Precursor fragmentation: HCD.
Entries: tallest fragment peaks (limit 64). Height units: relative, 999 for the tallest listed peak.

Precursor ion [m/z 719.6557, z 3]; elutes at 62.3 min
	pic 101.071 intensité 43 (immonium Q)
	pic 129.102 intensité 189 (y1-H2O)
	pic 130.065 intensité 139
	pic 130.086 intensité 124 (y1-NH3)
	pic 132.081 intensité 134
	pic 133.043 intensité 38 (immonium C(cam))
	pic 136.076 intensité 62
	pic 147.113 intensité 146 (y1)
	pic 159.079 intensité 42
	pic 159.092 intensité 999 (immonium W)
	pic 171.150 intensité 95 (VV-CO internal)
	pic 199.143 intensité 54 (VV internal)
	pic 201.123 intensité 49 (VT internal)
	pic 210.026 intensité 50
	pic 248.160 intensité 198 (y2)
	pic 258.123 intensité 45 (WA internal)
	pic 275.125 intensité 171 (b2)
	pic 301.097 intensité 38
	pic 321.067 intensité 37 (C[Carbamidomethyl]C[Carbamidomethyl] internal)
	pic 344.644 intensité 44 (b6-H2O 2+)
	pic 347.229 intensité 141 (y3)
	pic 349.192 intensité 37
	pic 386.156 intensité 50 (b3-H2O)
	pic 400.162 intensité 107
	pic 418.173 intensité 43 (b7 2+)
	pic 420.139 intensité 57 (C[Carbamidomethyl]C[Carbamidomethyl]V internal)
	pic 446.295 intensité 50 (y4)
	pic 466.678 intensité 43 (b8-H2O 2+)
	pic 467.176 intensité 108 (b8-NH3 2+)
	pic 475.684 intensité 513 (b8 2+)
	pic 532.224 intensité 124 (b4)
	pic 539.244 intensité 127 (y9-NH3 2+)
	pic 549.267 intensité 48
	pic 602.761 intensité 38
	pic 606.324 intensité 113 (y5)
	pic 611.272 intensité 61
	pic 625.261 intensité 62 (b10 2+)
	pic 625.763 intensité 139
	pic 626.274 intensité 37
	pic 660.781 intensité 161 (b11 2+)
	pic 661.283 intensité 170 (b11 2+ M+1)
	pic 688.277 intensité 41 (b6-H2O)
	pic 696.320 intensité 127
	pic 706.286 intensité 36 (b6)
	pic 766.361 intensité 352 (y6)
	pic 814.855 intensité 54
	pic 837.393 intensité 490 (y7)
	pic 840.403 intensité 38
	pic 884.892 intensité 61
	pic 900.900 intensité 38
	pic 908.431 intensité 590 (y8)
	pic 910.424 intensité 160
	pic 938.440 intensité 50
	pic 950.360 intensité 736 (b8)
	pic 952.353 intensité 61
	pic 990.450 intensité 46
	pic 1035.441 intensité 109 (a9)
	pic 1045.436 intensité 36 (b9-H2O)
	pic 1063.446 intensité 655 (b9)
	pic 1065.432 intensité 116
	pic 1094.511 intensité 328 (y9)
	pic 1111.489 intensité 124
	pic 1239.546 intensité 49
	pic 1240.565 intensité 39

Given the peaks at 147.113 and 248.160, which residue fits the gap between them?
The gap is 101.047, which matches threonine (T), residue mass 101.048.

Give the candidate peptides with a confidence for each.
{"HHEQSSEDIWAAC[Carbamidomethyl]C[Carbamidomethyl]VVTK": "very high"}

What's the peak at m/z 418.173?
The signal at m/z 418.173 corresponds to b7 2+, namely the first 7 residues (HHEQSSE), charge 2+.

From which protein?
FGGY carbohydrate kinase domain-containing protein (FGGY, Q96C11), residues 50 to 67.